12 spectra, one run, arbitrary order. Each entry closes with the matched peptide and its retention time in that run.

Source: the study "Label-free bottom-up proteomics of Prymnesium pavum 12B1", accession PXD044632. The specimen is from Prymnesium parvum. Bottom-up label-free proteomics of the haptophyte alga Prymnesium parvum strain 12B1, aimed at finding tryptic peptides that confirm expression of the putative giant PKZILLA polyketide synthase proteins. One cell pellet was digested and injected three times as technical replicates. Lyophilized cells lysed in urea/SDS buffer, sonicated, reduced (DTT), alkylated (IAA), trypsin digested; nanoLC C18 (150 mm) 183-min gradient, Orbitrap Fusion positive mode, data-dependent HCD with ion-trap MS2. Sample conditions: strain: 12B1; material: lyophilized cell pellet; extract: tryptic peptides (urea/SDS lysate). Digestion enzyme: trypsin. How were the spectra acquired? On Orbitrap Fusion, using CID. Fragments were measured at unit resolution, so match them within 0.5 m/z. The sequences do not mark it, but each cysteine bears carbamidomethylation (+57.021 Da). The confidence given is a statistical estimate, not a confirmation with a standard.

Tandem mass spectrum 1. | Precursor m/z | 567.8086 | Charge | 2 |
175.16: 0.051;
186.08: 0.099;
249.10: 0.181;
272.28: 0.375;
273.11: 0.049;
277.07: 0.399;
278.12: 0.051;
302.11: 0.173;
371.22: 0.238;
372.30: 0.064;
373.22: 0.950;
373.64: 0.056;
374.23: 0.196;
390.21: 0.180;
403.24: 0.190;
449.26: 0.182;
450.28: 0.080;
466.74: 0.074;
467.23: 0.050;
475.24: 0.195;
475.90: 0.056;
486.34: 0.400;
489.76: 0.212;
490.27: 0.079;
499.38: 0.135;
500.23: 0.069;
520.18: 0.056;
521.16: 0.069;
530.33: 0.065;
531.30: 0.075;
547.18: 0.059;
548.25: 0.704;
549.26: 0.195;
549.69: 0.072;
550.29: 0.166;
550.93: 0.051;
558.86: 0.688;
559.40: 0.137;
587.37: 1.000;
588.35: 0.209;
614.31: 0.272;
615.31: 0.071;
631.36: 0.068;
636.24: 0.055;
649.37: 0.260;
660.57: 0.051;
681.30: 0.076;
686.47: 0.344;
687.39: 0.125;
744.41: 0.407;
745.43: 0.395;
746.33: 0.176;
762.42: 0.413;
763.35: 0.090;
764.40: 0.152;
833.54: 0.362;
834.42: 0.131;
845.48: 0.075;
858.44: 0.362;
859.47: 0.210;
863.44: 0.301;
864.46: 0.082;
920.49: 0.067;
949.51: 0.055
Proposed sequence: SDVFVTITPR
How sure: near certain
Assigned peaks: 272.28 -> y2, 373.22 -> y3, 486.34 -> y4, 587.37 -> y5, 686.47 -> y6, 833.54 -> y7, 466.74 -> y8^2, 302.11 -> b3, 449.26 -> b4, 548.25 -> b5, 649.37 -> b6, 762.42 -> b7, 863.44 -> b8, 186.08 -> b2-NH3, 530.33 -> b5-H2O, 531.30 -> b5-NH3, 631.36 -> b6-H2O, 744.41 -> b7-H2O, 845.48 -> b8-H2O, 558.86 -> p-H2O^2, 549.26 -> b5 M+1, 588.35 -> y5 M+1, 687.39 -> y6 M+1, 763.35 -> b7 M+1, 834.42 -> y7 M+1, 864.46 -> b8 M+1
RT (min): 75.0

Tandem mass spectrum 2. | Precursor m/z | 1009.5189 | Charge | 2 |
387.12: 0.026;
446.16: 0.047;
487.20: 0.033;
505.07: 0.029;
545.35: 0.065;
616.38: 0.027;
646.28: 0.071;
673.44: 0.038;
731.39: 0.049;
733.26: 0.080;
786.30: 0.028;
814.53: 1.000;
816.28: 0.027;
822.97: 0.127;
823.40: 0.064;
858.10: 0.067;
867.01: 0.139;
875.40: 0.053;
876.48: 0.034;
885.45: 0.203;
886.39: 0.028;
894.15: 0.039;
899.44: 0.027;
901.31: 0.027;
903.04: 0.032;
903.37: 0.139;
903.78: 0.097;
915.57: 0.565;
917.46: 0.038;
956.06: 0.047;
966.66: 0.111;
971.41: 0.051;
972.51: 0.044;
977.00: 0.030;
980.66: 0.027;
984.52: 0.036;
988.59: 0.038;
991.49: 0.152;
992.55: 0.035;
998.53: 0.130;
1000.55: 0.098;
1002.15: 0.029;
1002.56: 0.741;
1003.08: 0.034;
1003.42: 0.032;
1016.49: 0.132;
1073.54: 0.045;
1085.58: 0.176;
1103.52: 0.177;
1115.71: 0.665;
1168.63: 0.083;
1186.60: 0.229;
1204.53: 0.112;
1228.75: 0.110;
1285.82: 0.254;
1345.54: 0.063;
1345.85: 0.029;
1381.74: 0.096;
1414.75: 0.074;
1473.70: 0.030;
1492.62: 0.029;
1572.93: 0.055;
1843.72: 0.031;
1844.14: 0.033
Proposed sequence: VWCGTEGLLSTPATSAVIR
How sure: near certain
Assigned peaks: 545.35 -> y5, 646.28 -> y6, 814.53 -> y8, 915.57 -> y9, 1002.56 -> y10, 1115.71 -> y11, 1228.75 -> y12, 1285.82 -> y13, 1414.75 -> y14, 1572.93 -> y16, 867.01 -> y17^2, 446.16 -> b3, 733.26 -> b6, 903.37 -> b8, 1016.49 -> b9, 1103.52 -> b10, 1204.53 -> b11, 1473.70 -> b14, 984.52 -> y10-H2O, 885.45 -> b8-H2O, 998.53 -> b9-H2O, 1085.58 -> b10-H2O, 1186.60 -> b11-H2O, 875.40 -> a8, 988.59 -> a9, 1000.55 -> p-H2O^2
RT (min): 97.9

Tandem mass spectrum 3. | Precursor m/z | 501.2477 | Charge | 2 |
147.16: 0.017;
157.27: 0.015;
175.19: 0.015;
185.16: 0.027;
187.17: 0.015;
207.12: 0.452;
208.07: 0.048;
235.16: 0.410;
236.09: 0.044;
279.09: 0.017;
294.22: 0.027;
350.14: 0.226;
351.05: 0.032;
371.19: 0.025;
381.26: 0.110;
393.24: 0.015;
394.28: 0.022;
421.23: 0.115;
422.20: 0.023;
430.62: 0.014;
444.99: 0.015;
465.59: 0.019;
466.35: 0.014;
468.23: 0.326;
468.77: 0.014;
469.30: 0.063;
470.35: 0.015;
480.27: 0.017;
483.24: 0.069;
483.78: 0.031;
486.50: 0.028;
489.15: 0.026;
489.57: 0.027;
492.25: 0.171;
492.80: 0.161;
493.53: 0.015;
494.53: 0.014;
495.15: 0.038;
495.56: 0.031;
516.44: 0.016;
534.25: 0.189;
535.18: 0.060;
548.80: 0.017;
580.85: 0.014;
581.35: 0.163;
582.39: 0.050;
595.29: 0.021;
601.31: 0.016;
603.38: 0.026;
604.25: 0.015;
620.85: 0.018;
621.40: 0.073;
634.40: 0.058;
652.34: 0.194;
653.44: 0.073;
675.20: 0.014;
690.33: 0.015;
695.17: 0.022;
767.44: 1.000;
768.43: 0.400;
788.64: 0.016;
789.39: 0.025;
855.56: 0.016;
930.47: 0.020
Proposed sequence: AYDALSSFK
How sure: near certain
Assigned peaks: 147.16 -> y1, 294.22 -> y2, 381.26 -> y3, 468.23 -> y4, 581.35 -> y5, 652.34 -> y6, 767.44 -> y7, 930.47 -> y8, 235.16 -> b2, 350.14 -> b3, 421.23 -> b4, 534.25 -> b5, 621.40 -> b6, 634.40 -> y6-H2O, 603.38 -> b6-H2O, 207.12 -> a2, 492.25 -> p-H2O^2, 351.05 -> b3 M+1, 422.20 -> b4 M+1, 535.18 -> b5 M+1, 582.39 -> y5 M+1, 653.44 -> y6 M+1, 768.43 -> y7 M+1
RT (min): 67.6

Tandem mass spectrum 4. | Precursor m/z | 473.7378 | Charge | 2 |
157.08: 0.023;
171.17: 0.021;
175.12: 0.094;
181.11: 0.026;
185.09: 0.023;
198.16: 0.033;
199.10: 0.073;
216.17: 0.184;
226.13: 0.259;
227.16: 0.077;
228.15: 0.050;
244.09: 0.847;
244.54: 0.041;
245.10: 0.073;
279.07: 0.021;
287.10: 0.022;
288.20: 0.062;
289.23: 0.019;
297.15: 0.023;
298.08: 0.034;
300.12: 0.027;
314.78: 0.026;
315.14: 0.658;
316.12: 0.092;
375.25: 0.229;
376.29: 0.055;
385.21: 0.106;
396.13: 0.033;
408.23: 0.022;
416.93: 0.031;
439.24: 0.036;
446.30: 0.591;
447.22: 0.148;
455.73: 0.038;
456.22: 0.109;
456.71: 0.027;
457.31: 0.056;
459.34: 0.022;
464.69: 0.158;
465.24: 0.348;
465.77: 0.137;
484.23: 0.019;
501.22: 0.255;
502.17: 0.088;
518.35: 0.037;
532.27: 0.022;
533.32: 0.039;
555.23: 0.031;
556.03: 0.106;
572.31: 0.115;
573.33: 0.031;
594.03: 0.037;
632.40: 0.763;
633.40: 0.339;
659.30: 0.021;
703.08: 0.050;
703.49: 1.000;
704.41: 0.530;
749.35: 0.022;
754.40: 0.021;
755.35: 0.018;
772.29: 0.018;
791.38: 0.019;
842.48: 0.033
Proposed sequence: NEAWASIR
How sure: near certain
Assigned peaks: 175.12 -> y1, 288.20 -> y2, 375.25 -> y3, 446.30 -> y4, 632.40 -> y5, 703.49 -> y6, 244.09 -> b2, 315.14 -> b3, 501.22 -> b4, 572.31 -> b5, 659.30 -> b6, 772.29 -> b7, 157.08 -> y1-H2O, 226.13 -> b2-H2O, 297.15 -> b3-H2O, 298.08 -> b3-NH3, 484.23 -> b4-NH3, 555.23 -> b5-NH3, 754.40 -> b7-H2O, 216.17 -> a2, 287.10 -> a3, 465.24 -> p-H2O^2, 376.29 -> y3 M+1, 447.22 -> y4 M+1, 502.17 -> b4 M+1, 573.33 -> b5 M+1, 633.40 -> y5 M+1, 704.41 -> y6 M+1
RT (min): 56.2

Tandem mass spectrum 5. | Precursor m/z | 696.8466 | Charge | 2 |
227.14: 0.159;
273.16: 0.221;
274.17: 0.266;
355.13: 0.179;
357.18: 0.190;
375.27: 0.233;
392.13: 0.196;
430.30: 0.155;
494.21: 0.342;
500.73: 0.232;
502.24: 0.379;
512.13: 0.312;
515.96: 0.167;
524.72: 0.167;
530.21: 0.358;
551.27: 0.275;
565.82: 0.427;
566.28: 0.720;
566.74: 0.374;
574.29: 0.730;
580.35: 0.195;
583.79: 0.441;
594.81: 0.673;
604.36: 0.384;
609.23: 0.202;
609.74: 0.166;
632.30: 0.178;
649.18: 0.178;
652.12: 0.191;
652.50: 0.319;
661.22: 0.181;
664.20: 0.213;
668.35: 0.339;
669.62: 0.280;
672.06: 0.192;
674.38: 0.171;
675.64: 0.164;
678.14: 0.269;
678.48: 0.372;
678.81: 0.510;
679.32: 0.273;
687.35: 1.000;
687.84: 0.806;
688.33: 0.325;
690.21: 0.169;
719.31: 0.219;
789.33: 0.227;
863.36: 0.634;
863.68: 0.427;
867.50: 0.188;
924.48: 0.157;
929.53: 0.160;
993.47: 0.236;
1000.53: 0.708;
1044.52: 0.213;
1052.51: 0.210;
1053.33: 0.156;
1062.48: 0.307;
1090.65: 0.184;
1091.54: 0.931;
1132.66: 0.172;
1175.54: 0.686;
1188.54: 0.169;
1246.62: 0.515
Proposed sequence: GFSTHCVSSVLAK
How sure: near certain
Assigned peaks: 430.30 -> y4, 604.36 -> y6, 863.36 -> y8, 1000.53 -> y9, 500.73 -> y9^2, 551.27 -> y10^2, 1188.54 -> y11, 594.81 -> y11^2, 668.35 -> y12^2, 530.21 -> b5, 690.21 -> b6, 789.33 -> b7, 1062.48 -> b10, 1175.54 -> b11, 1246.62 -> b12, 274.17 -> b3-H2O, 375.27 -> b4-H2O, 512.13 -> b5-H2O, 1044.52 -> b10-H2O, 502.24 -> a5, 687.84 -> p-H2O^2
RT (min): 56.5

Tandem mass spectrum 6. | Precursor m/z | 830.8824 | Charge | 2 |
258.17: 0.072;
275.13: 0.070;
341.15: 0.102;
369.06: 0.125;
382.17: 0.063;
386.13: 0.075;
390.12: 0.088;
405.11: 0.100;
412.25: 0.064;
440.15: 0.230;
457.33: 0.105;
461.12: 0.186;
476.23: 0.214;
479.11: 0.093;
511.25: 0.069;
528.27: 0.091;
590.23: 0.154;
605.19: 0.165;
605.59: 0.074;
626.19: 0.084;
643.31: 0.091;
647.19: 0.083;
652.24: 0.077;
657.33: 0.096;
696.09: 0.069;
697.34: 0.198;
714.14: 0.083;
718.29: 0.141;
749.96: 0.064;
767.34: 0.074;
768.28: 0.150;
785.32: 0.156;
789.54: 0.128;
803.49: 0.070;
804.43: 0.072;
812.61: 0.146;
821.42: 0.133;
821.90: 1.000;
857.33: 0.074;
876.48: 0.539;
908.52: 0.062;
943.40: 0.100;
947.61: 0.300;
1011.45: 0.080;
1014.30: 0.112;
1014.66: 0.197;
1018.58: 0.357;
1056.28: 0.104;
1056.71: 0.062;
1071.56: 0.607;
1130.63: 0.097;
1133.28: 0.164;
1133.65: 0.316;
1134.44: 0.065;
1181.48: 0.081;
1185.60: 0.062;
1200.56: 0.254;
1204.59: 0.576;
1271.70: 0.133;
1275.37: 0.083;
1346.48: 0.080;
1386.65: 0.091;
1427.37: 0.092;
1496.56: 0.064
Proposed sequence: QADAAADAASAIEAEEK
How sure: near certain
Assigned peaks: 405.11 -> y3, 476.23 -> y4, 605.19 -> y5, 718.29 -> y6, 789.54 -> y7, 876.48 -> y8, 947.61 -> y9, 1018.58 -> y10, 1133.65 -> y11, 1204.59 -> y12, 1346.48 -> y14, 386.13 -> b4, 457.33 -> b5, 528.27 -> b6, 643.31 -> b7, 714.14 -> b8, 785.32 -> b9, 943.40 -> b11, 1056.28 -> b12, 1185.60 -> b13, 258.17 -> y2-H2O, 369.06 -> b4-NH3, 440.15 -> b5-NH3, 511.25 -> b6-NH3, 626.19 -> b7-NH3, 697.34 -> b8-NH3, 767.34 -> b9-H2O, 768.28 -> b9-NH3, 1496.56 -> b16-H2O, 821.90 -> p-H2O^2
RT (min): 76.2

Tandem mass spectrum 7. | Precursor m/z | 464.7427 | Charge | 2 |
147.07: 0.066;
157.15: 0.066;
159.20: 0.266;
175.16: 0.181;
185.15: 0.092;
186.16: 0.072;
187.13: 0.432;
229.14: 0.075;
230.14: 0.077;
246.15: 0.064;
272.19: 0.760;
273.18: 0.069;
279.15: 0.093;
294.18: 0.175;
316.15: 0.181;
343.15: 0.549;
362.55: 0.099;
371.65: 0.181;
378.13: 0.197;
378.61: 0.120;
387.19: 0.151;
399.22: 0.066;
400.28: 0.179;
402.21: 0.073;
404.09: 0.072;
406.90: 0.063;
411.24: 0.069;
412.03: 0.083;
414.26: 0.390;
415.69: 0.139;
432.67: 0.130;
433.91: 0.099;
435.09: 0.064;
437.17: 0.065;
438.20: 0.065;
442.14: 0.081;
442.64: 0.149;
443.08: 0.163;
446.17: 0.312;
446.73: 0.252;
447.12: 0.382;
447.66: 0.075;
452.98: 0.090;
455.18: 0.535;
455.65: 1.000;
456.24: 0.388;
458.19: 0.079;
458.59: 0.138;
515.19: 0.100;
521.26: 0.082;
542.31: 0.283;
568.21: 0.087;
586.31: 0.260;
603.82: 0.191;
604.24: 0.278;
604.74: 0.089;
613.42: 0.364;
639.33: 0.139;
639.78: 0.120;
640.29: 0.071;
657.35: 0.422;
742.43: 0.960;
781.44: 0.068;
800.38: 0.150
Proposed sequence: SVEAQAAPR
How sure: near certain
Assigned peaks: 175.16 -> y1, 272.19 -> y2, 343.15 -> y3, 414.26 -> y4, 542.31 -> y5, 613.42 -> y6, 742.43 -> y7, 187.13 -> b2, 316.15 -> b3, 387.19 -> b4, 515.19 -> b5, 586.31 -> b6, 657.35 -> b7, 157.15 -> y1-H2O, 568.21 -> b6-H2O, 639.33 -> b7-H2O, 159.20 -> a2, 455.65 -> p-H2O^2
RT (min): 15.2

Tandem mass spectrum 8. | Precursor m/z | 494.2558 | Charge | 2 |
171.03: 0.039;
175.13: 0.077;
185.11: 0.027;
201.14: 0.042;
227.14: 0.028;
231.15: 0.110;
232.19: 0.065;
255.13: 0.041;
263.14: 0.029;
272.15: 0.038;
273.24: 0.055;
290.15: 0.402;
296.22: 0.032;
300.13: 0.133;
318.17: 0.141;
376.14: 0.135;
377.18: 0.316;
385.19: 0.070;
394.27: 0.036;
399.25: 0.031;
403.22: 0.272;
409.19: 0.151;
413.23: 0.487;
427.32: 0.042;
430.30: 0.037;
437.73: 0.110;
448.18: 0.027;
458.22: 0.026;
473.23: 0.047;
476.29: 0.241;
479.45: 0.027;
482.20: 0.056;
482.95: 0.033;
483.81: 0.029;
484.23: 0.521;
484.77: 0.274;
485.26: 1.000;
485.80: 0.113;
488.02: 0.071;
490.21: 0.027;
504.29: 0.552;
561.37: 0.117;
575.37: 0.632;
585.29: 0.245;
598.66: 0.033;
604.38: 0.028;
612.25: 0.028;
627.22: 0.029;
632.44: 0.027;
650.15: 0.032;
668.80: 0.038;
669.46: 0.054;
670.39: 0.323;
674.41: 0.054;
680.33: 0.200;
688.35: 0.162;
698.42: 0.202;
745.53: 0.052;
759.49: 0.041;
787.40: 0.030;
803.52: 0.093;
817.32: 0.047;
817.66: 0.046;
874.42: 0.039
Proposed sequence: [Acetyl]-AADLATLDR
How sure: near certain
Assigned peaks: 175.13 -> y1, 290.15 -> y2, 403.22 -> y3, 504.29 -> y4, 575.37 -> y5, 688.35 -> y6, 803.52 -> y7, 874.42 -> y8, 437.73 -> y8^2, 185.11 -> b2, 300.13 -> b3, 413.23 -> b4, 484.23 -> b5, 585.29 -> b6, 698.42 -> b7, 680.33 -> b7-H2O, 670.39 -> a7 or y6-H2O, 485.26 -> p-H2O^2
RT (min): 82.9

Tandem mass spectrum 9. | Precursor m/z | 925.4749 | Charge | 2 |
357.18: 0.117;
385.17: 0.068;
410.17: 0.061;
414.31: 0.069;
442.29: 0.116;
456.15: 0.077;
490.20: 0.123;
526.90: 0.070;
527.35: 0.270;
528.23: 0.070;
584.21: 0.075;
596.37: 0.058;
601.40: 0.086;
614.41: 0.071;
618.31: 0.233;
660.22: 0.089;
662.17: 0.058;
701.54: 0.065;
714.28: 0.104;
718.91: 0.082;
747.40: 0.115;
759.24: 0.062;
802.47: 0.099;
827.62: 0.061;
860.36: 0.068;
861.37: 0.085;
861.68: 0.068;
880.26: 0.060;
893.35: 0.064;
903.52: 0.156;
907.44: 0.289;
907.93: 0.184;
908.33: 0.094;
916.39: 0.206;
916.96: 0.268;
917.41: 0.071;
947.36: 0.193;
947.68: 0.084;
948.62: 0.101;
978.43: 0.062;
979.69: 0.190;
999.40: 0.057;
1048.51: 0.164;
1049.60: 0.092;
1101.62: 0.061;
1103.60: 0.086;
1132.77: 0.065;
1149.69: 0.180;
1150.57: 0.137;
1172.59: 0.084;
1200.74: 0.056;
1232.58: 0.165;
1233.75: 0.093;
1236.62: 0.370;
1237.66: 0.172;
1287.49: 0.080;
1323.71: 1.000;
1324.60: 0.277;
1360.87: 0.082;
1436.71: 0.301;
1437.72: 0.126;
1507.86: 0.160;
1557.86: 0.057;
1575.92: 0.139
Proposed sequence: KDVALSSTTSLEQSQQK
How sure: near certain
Assigned peaks: 490.20 -> y4, 618.31 -> y5, 747.40 -> y6, 860.36 -> y7, 947.36 -> y8, 1048.51 -> y9, 1149.69 -> y10, 1236.62 -> y11, 1323.71 -> y12, 1436.71 -> y13, 718.91 -> y13^2, 1507.86 -> y14, 861.37 -> y16^2, 414.31 -> b4, 527.35 -> b5, 614.41 -> b6, 701.54 -> b7, 802.47 -> b8, 903.52 -> b9, 1103.60 -> b11, 1232.58 -> b12, 1575.92 -> b15, 385.17 -> y3-H2O, 601.40 -> y5-NH3, 596.37 -> b6-H2O, 1557.86 -> b15-H2O, 916.39 -> p-H2O^2, 528.23 -> b5 M+1, 1049.60 -> y9 M+1, 1150.57 -> y10 M+1, 1233.75 -> b12 M+1, 1237.66 -> y11 M+1, 1324.60 -> y12 M+1, 1437.72 -> y13 M+1
RT (min): 42.0

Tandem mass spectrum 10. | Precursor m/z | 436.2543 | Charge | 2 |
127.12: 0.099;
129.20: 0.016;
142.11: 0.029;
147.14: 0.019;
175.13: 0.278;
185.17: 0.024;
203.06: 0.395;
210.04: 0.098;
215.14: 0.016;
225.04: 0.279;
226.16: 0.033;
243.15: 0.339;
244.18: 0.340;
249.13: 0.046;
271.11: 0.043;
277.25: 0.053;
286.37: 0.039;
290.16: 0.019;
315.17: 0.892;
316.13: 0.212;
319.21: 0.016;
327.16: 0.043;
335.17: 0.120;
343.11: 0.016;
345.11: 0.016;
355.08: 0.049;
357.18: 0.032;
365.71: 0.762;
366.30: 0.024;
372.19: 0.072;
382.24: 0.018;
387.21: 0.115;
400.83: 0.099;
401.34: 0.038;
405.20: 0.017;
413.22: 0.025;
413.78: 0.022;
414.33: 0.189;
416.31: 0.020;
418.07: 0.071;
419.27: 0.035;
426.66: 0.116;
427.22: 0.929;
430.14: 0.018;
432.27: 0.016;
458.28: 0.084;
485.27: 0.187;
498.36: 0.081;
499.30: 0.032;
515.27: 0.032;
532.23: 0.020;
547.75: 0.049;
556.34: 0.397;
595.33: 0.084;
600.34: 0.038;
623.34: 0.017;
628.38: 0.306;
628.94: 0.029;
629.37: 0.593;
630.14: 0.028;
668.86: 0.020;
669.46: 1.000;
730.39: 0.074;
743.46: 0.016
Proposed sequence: AMLAAGIPK
How sure: near certain
Assigned peaks: 147.14 -> y1, 244.18 -> y2, 357.18 -> y3, 414.33 -> y4, 485.27 -> y5, 243.15 -> y5^2, 556.34 -> y6, 669.46 -> y7, 335.17 -> y7^2, 400.83 -> y8^2, 203.06 -> b2, 316.13 -> b3, 387.21 -> b4, 458.28 -> b5, 515.27 -> b6, 628.38 -> b7, 185.17 -> b2-H2O, 175.13 -> a2, 600.34 -> a7, 427.22 -> p-H2O^2
RT (min): 56.3

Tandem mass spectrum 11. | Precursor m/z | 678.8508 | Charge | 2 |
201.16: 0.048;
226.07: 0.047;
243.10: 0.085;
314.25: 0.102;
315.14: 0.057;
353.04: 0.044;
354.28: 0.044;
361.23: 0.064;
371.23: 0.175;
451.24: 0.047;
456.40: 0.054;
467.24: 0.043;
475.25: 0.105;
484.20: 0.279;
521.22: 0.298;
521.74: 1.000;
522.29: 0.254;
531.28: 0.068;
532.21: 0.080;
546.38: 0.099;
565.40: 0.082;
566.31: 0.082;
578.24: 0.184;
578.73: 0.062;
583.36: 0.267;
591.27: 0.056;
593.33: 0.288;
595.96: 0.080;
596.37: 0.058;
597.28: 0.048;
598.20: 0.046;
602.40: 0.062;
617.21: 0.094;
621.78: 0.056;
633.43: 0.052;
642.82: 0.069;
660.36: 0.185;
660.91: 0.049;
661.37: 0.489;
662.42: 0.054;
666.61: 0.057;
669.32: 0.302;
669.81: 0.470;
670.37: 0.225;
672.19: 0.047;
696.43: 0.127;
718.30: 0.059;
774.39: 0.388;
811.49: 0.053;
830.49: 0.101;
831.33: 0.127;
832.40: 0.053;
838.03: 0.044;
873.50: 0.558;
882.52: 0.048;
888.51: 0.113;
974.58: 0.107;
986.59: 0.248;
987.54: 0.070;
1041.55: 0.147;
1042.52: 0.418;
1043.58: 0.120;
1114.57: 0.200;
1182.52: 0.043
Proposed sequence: NQQIVIDANWR
How sure: near certain
Assigned peaks: 361.23 -> y2, 475.25 -> y3, 546.38 -> y4, 661.37 -> y5, 774.39 -> y6, 873.50 -> y7, 986.59 -> y8, 1114.57 -> y9, 621.78 -> y10^2, 243.10 -> b2, 371.23 -> b3, 484.20 -> b4, 583.36 -> b5, 696.43 -> b6, 811.49 -> b7, 882.52 -> b8, 1182.52 -> b10, 226.07 -> b2-NH3, 353.04 -> b3-H2O, 467.24 -> b4-NH3, 565.40 -> b5-H2O, 566.31 -> b5-NH3, 456.40 -> a4, 669.81 -> p-H2O^2, 662.42 -> y5 M+1, 987.54 -> y8 M+1
RT (min): 78.0

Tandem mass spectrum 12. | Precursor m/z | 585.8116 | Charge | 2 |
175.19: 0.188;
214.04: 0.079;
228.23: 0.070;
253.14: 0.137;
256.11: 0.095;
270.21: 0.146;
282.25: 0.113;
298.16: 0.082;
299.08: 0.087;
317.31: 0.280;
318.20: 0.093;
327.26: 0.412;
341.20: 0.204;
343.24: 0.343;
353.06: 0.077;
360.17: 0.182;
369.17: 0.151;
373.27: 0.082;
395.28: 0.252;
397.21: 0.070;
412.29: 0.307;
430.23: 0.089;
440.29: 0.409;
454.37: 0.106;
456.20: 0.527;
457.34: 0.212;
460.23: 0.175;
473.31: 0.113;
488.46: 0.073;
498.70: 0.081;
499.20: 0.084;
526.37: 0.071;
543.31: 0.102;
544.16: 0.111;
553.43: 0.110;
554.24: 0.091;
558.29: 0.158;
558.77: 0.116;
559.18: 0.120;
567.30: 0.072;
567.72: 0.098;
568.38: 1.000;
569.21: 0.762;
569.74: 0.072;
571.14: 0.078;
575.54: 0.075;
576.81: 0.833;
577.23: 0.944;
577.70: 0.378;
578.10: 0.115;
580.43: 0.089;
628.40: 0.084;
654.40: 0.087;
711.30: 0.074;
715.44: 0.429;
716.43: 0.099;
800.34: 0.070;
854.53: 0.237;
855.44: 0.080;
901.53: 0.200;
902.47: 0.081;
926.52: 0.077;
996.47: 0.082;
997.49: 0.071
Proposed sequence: LRADTAPEAAR
How sure: near certain
Assigned peaks: 175.19 -> y1, 317.31 -> y3, 543.31 -> y5, 715.44 -> y7, 901.53 -> y9, 270.21 -> b2, 341.20 -> b3, 456.20 -> b4, 628.40 -> b6, 854.53 -> b8, 996.47 -> b10, 228.23 -> y2-H2O, 526.37 -> y5-NH3, 253.14 -> b2-NH3, 577.23 -> p-H2O^2, 457.34 -> b4 M+1, 716.43 -> y7 M+1, 855.44 -> b8 M+1, 902.47 -> y9 M+1
RT (min): 18.3